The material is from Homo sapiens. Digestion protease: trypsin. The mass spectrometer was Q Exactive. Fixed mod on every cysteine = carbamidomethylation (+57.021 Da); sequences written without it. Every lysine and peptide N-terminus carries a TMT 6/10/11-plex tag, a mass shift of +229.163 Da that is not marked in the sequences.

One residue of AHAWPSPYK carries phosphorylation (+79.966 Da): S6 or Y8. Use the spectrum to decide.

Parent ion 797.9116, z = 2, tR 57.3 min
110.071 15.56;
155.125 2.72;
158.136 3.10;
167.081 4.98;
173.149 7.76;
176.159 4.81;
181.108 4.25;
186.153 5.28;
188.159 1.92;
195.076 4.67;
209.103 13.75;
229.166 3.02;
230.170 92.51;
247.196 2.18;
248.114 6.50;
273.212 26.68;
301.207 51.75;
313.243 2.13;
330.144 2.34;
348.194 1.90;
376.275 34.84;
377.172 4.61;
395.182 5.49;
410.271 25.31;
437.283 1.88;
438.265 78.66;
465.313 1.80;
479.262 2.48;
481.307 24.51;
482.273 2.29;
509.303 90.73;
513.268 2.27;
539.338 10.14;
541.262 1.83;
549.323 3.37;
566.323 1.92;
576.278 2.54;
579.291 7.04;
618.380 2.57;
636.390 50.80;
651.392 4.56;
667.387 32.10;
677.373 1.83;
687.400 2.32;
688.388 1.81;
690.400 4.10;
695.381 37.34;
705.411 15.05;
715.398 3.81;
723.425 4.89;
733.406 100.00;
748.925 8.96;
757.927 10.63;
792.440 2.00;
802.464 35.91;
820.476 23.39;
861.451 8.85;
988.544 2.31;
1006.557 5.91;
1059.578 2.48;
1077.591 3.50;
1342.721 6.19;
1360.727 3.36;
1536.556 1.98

The assignment to S6 agrees with y2 at 539.338 and y3 at 636.390, while the assignment to Y8 does not. The answer is S6, corresponding to AHAWPS(ph)PYK.

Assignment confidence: very strong
Peak identities:
* 376.28 = y1
* 539.34 = y2
* 636.39 = y3
* 301.21 = b1
* 438.27 = b2
* 509.30 = b3
* 695.38 = b4
* 348.19 = b4 2+
* 792.44 = b5
* 618.38 = y3-H2O
* 705.41 = y4-H3PO4
* 802.46 = y5-H3PO4
* 988.54 = y6-H3PO4
* 1059.58 = y7-H3PO4
* 677.37 = b4-H2O
* 861.45 = b6-H3PO4
* 273.21 = a1
* 410.27 = a2
* 481.31 = a3
* 667.39 = a4
* 748.93 = p-H3PO4 2+
* 181.11 = int. HA-CO
* 209.10 = int. HA
* 395.18 = int. HAW
* 110.07 = imm. H
* 230.17 = whole tag